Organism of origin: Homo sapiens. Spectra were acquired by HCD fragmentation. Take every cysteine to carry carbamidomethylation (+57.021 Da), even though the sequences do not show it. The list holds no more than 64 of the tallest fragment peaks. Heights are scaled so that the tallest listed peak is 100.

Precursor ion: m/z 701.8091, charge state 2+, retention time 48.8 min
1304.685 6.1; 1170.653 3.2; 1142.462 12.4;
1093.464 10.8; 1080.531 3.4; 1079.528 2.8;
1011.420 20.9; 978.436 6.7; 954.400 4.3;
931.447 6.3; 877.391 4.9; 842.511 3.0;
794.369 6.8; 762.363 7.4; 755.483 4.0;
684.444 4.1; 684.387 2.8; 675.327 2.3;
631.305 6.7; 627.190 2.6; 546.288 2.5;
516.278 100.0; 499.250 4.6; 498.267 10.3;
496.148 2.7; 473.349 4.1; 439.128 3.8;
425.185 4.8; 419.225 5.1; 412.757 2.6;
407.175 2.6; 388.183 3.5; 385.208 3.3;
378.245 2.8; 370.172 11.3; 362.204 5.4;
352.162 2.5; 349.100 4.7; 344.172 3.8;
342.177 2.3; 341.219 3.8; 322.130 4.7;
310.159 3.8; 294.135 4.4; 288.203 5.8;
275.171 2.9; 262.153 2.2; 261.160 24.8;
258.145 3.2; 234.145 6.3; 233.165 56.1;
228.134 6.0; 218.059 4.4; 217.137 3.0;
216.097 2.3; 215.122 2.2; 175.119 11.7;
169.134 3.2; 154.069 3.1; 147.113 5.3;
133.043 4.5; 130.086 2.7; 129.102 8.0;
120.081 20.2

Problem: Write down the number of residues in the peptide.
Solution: Residue count: 12.

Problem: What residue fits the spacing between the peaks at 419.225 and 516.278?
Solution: They sit 97.053 apart, and that matches proline (P) (residue mass 97.053).

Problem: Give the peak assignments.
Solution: y1+ (147.113) | y2+ (275.171) | y3+ (362.204) | y4+ (419.225) | y5+ (516.278) | y6+ (631.305) | y7+ (794.369) | y8+ (954.400) | y9+ (1011.420) | y10+ (1142.462) | b2+ (261.160) | y1-H2O+ (129.102) | y1-NH3+ (130.086) | y2-NH3+ (258.145) | y5-H2O+ (498.267) | y5-NH3+ (499.250) | a2+ (233.165) | int SQ (216.097) | int GC (218.059) | int MGC (349.100) | int PGSQ (370.172) | int CYD (439.128) | int GCYD (496.148) | immonium F (120.081) | immonium C(cam) (133.043)

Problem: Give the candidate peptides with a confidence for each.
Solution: FLMGCYDPGSQK 0.99

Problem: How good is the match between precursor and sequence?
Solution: We calculate m/z 701.8101, so the error is -1.5 ppm.